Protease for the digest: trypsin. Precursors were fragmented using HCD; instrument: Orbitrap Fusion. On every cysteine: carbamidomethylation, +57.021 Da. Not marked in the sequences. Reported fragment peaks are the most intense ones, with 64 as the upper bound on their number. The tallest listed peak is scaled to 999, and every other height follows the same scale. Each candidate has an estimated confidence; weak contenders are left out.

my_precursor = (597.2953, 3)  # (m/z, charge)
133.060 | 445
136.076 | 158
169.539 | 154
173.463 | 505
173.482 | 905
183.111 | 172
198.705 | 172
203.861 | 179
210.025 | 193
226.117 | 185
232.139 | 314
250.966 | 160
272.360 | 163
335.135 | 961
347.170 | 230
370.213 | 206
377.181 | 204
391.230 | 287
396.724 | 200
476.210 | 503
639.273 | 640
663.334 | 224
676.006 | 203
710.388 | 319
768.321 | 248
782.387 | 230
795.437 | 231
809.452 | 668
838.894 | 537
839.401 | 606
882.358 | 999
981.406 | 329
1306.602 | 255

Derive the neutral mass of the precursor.
The m/z less the proton mass (1.00728), all multiplied by 3, is 1788.864 Da.

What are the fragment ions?
mz,ion
232.139,y2 +GR
347.170,y3 +N[+0.9840]
476.210,y4 +E
639.273,y5 +Y
768.321,y6 +E
882.358,y7 +N
838.894,y14^2
710.388,b6
809.452,b7 +V
136.076,Y immonium
839.401,y14^2 M+1

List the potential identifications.
- INEKPQVVNEYEN[+0.9840]GR (98%)